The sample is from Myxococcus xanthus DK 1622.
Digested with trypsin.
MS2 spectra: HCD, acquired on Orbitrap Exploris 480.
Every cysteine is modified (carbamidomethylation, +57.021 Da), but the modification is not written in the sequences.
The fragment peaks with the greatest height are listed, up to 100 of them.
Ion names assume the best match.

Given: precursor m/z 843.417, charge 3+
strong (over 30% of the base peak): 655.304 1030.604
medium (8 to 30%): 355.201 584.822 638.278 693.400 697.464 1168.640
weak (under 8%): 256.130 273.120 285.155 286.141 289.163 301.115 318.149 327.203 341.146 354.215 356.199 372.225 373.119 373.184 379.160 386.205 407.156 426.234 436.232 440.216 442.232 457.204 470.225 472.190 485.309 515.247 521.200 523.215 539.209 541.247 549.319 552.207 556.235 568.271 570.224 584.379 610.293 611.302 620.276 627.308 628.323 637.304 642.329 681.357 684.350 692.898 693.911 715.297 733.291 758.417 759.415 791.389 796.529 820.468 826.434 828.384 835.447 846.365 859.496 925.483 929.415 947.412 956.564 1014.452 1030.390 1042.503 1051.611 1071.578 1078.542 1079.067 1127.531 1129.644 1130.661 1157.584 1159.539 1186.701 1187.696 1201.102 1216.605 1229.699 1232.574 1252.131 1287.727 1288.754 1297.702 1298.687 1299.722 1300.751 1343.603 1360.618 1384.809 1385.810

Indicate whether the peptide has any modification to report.
None.

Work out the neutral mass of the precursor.
Taking the proton mass 1.00728 off the m/z and then multiplying by 3 gives 2527.229 Da.

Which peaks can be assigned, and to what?
372.23	y3
485.31	y4
584.38	y5
697.46	y6
796.53	y7
956.56	y8
1071.58	y9
1168.64	y10
584.82	y10(2+)
1297.70	y11
407.16	b4
570.22	b5
733.29	b6
846.37	b7
947.41	b8
1360.62	b12
354.22	y3-18
355.20	y3-17
552.21	b5-18
929.42	b8-18
1343.60	b12-17
379.16	a4
273.12	TGN internal
285.16	GNL internal
373.12	PDC internal
386.21	LTGN internal
440.22	YYL internal
472.19	PDCV internal

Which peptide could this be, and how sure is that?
{"GSDFYYLTGNLEPDCVLVLQPK": "99%"}